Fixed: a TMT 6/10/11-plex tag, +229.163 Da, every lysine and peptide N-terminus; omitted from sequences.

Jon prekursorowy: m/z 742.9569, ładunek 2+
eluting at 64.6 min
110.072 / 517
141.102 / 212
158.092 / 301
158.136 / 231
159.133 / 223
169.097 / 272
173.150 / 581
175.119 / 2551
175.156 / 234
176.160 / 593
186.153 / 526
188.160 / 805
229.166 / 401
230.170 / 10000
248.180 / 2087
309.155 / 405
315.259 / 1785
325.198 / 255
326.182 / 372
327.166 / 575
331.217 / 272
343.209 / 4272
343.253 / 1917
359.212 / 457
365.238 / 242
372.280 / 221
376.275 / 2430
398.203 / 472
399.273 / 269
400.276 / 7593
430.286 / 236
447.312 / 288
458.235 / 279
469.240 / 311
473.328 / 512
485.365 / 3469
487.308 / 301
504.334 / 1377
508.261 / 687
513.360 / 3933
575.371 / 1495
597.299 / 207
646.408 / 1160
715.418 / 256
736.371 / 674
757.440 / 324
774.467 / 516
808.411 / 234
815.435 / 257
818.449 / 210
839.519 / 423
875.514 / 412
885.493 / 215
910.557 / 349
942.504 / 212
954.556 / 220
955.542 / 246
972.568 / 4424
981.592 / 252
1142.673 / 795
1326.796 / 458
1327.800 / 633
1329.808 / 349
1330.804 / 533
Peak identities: 376.275 (y1+ +K), 504.334 (y2+ +Q), 575.371 (y3+ +A), 646.408 (y4+ +A), 774.467 (y5+ +Q), 875.514 (y6+ +T), 972.568 (y7+ +P), 1142.673 (y9+ +GI), 343.253 (b1+ +I), 400.276 (b2+ +G), 513.360 (b3+ +I), 839.519 (b6+ +PTQ), 910.557 (b7+ +A), 981.592 (b8+ +A), 487.308 (y2-NH3+), 757.440 (y5-NH3+), 954.556 (y7-H2O+), 955.542 (y7-NH3+), 315.259 (a1+), 372.280 (a2+), 485.365 (a3+), 309.155 (internal-PTQ-H2O), 327.166 (internal-PTQ), 398.203 (internal-PTQA), 469.240 (internal-PTQAA), 597.299 (internal-PTQAAQ), 230.170 (cleaved tag)
Proposed peptides:
1. IGIPTQAAQK	confident
Modified residues: only the fixed ones
Formula: C61[13C]8H119N15[15N]2O18
Error: -9.1 ppm
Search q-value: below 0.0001
Stretches of unproven order: none

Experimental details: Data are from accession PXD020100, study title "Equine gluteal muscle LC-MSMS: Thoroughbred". Origin (species): Equus caballus. The protein sample was treated with trypsin for digestion. The experiment used Q Exactive HF as its mass spectrometer.